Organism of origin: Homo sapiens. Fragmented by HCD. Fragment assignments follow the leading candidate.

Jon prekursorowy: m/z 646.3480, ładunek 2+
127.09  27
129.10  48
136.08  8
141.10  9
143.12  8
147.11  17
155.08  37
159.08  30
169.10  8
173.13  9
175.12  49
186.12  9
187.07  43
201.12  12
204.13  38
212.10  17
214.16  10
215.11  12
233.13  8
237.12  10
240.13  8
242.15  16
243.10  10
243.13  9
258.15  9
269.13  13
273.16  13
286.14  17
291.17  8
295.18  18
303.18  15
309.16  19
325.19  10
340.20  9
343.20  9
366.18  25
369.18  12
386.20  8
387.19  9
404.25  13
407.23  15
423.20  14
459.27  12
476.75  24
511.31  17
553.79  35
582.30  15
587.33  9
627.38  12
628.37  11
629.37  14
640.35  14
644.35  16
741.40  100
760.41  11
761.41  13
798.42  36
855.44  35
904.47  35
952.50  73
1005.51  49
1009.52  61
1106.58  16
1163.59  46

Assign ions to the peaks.
303.18 y3, 459.27 y5, 587.33 y7, 644.35 y8, 741.40 y9, 798.42 y10, 855.44 y11, 952.50 y12, 476.75 y12++, 1009.52 y13, 1106.58 y14, 553.79 y14++, 1163.59 y15, 582.30 y15++, 186.12 b2, 340.20 b4, 215.11 y2-NH3, 169.10 b2-NH3, 212.10 GPG internal, 269.13 GPGG internal, 309.16 GPGP internal, 366.18 PGPGG internal, 423.20 PGGPGG internal

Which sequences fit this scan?
KGPGPGGPGGAGVARG (99%)

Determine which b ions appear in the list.
b2 and b4.

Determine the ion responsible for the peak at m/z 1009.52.
The peak at m/z 1009.52 is the ion y13, which here means the last 13 residues (GPGGPGGAGVARG), charge 1+.